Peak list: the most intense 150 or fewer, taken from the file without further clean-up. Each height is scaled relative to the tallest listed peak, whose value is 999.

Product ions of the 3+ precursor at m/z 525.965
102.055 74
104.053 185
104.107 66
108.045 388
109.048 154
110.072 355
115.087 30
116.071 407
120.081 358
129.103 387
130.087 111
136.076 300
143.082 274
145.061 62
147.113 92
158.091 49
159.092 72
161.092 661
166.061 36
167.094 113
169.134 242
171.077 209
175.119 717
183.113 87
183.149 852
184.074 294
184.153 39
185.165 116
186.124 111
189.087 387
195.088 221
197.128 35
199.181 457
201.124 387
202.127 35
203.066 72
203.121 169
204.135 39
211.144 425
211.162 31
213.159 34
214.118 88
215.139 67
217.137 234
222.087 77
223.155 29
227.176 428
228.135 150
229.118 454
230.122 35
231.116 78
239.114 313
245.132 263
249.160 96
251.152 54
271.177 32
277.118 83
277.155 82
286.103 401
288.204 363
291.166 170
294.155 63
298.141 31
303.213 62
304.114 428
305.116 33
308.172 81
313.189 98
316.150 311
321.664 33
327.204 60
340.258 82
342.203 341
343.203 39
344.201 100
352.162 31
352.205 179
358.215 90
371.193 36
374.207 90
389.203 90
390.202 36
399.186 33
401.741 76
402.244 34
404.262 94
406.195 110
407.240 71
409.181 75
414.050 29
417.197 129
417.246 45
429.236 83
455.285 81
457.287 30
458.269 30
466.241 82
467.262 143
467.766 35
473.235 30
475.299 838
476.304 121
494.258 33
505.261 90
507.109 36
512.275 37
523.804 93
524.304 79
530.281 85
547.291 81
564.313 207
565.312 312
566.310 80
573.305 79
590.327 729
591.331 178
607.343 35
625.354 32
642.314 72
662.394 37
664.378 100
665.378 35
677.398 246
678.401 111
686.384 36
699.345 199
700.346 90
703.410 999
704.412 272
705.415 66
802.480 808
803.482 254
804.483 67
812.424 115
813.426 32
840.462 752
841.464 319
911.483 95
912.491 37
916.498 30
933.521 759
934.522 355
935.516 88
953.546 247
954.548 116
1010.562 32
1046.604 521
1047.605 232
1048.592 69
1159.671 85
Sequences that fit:
- TSDLILMVLDATKR: 99%
Monoisotopic mass: 1574.8702 Da
Share of listed intensity explained: 45%
Annotated peaks:
* 104.053 = imm M
* 158.091 = y1-17
* 161.092 = a2
* 171.077 = b2-18
* 175.119 = y1
* 189.087 = b2
* 286.103 = b3-18
* 298.141 = internal-SDL-18
* 303.213 = y2
* 304.114 = b3
* 305.116 = b3 iso1
* 316.150 = internal-SDL
* 340.258 = internal-LIL
* 342.203 = internal-DLI
* 343.203 = internal-DLI iso1
* 344.201 = internal-LMV
* 352.205 = y6(2+)
* 358.215 = internal-ILM
* 389.203 = a4
* 399.186 = b4-18
* 401.741 = y7(2+)
* 402.244 = y7(2+) iso1
* 404.262 = y3
* 417.197 = b4
* 429.236 = internal-SDLI
* 455.285 = internal-DLIL
* 457.287 = y4-18
* 458.269 = y4-17
* 467.262 = y8(2+)
* 467.766 = y8(2+) iso1
* 475.299 = y4
* 476.304 = y4 iso1
* 512.275 = b5-18
* 523.804 = y9(2+)
* 524.304 = y9(2+) iso1
* 530.281 = b5
* 573.305 = y5-17
* 590.327 = y5
* 591.331 = y5 iso1
* 625.354 = b6-18
* 686.384 = y6-17
* 703.410 = y6
* 704.412 = y6 iso1
* 705.415 = y6 iso2
* 802.480 = y7
* 803.482 = y7 iso1
* 804.483 = y7 iso2
* 916.498 = y8-17
* 933.521 = y8
* 934.522 = y8 iso1
* 1046.604 = y9
* 1047.605 = y9 iso1
* 1159.671 = y10

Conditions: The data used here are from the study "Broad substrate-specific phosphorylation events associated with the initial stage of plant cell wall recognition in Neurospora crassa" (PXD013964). Derived from Neurospora crassa. Sample details: strain: FGSC 2489; genotype: wild type; medium: Vogel's salts, pre-grown on 2% sucrose; treatment: D-galacturonic acid + L-rhamnose; dose: 1 mM each; time: 2 minute. Proteins were cut into peptides with trypsin. Spectrometer: Q Exactive.